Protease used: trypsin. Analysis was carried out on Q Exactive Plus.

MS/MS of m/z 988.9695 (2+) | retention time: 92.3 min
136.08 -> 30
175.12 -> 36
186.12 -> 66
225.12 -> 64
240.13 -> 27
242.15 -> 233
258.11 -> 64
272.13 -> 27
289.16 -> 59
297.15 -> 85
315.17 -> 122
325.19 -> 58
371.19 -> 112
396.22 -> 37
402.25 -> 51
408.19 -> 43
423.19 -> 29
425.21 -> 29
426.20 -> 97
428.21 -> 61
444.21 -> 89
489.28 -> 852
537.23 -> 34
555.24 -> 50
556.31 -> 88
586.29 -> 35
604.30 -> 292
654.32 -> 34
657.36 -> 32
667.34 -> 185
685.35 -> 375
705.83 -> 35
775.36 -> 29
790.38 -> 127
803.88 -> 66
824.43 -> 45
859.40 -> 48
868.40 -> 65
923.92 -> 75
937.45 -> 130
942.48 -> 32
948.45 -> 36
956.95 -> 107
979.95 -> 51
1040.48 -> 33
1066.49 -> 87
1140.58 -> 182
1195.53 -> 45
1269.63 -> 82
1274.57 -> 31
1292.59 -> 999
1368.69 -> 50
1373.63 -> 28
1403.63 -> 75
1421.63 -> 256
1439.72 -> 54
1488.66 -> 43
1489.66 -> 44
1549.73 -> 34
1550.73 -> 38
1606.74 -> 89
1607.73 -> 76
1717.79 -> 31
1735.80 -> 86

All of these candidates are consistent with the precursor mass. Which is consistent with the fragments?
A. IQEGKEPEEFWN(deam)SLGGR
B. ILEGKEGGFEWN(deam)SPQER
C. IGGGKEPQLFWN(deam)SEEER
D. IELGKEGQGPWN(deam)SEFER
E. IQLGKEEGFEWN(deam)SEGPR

A, namely IQEGKEPEEFWN(deam)SLGGR. Count the b and y ions that match: 25 for A, 1 for B, 1 for C, 1 for D and 4 for E.

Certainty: 0.99
Assignments:
y1	175.12
int. GK	186.12
b2-NH3	225.12
b2	242.15
int. QE	258.11
y3-NH3	272.13
y3	289.16
int. EGK-H2O	297.15
int. EGK	315.17
b3	371.19
y4	402.25
b4	428.21
int. EGKE	444.21
y5	489.28
b5	556.31
y6-H2O	586.29
y6	604.30
a6	657.36
b6-H2O	667.34
b6	685.35
y13^2+	775.36
y7	790.38
y14^2+	803.88
y15-H2O^2+	859.40
y15^2+	868.40
y16-NH3^2+	923.92
y8	937.45
b9	1040.48
y9	1066.49
y10	1195.53
y11-H2O	1274.57
y11	1292.59
b11	1373.63
y12-H2O	1403.63
y12	1421.63
b12	1488.66
b12 isotope	1489.66
y13	1549.73
y13 isotope	1550.73
y14	1606.74
y15	1735.80